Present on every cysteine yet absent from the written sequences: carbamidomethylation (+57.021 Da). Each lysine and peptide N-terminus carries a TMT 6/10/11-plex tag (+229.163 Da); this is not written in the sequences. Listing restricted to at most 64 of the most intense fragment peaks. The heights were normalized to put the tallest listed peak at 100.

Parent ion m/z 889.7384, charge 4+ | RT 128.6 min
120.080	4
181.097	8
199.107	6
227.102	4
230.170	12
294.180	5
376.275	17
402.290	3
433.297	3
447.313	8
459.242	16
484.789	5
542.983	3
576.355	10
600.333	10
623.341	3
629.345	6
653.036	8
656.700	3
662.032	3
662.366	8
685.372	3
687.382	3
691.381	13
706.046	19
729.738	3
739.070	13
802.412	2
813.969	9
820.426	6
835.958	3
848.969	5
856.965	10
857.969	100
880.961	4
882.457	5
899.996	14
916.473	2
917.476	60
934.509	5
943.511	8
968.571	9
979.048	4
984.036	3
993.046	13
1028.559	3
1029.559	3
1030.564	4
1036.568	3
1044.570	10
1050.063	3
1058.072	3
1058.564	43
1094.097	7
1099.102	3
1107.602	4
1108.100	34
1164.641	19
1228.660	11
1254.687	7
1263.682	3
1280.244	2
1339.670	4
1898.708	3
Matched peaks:
  376.275 y1 +K
  447.313 y2 +A
  576.355 y3 +E
  691.381 y4 +D
  820.426 y5 +E
  917.476 y6 +P
  459.242 y6(2+)
  1030.564 y7 +I
  1228.660 y9 +PT
  835.958 y13(2+)
  968.571 b7
  484.789 b7(2+)
  813.969 b10(2+) +WKD
  542.983 b10(3+)
  899.996 b12(2+) +GD
  600.333 b12(3+)
  943.511 b13(2+) +S
  629.345 b13(3+)
  993.046 b14(2+) +V
  662.366 b14(3+)
  1058.564 b15(2+) +M
  706.046 b15(3+)
  1108.100 b16(2+) +V
  739.070 b16(3+)
  1164.641 b17(2+) +L
  1263.682 b19(2+) +PT
  802.412 y5-H2O
  934.509 b13-H2O(2+)
  984.036 b14-H2O(2+)
  1099.102 b16-H2O(2+)
  1254.687 b19-H2O(2+)
  181.097 internal-TP-H2O
  199.107 internal-TP
  227.102 internal-PE
  230.170 whole tag
Proposed peptide: RVATPVDWKDGDSVMVLPTIPEDEAK, confident, 99%
Chemical formula: C150[13C]12H262N35[15N]3O48S; Monoisotopic mass: 3554.9263 Da; Share of listed intensity explained: 66%; Cleavages seen: 15 of 25; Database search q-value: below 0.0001; Protein match: Peroxiredoxin-6 (PRDX6, A0ABI7WE97); Protein's organism: Felis catus; Precursor neutral mass: 3554.924 Da; Stretches of unproven order: R1-D7, W8-D10, G11-D12, P18-T19

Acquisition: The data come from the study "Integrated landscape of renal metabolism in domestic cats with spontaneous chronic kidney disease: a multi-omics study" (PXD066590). The sample was prepared from Felis catus. Recorded for this sample: material: kidney medulla. Proteins were subjected to digestion with trypsin. Instrument for these spectra: Orbitrap Fusion Lumos.